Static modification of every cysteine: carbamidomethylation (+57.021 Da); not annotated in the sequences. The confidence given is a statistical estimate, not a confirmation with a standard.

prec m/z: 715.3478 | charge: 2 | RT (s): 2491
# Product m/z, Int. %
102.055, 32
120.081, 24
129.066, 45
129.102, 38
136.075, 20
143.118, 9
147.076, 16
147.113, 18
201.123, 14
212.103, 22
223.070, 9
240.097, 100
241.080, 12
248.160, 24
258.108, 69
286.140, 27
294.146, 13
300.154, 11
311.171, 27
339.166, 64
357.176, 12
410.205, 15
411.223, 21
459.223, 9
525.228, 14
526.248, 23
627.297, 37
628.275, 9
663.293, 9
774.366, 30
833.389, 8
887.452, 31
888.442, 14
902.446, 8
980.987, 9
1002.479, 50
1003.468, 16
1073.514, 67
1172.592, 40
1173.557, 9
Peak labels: y1 at 147.113, y2 at 248.160, y3 at 411.223, y4 at 526.248, y5 at 627.297, y6 at 774.366, y7 at 887.452, y8 at 1002.479, y9 at 1073.514, y10 at 1172.592, b2 at 258.108, b3 at 357.176, y1-H2O at 129.102, b2-H2O at 240.097, b2-NH3 at 241.080, b3-H2O at 339.166, b4-H2O at 410.205, b5-H2O at 525.228, a1 at 102.055, int VAD at 286.140, int ADL at 300.154, imm. F at 120.081, imm. Y at 136.075
Rank 1: EQVADLFTDYTK (0.99)
Modifications: none
Explained intensity: 76%
Backbone bonds with an ion: 10 of 11
Protein match: Putative iron-sulfur cluster-binding protein (HMP0721_2473, E6MKD7)
Organism: Pseudoramibacter alactolyticus
Stretches of unproven order: E1-Q2

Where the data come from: Species listed for the study: Anaerostipes caccae and Pseudoramibacter alactolyticus. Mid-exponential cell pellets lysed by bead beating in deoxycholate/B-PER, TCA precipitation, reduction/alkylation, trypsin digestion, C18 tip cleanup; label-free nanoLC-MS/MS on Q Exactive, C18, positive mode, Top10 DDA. Conditions of this sample: material: cells; time: mid-exponential phase. The proteins had been digested by trypsin. Measured on Q Exactive (HCD).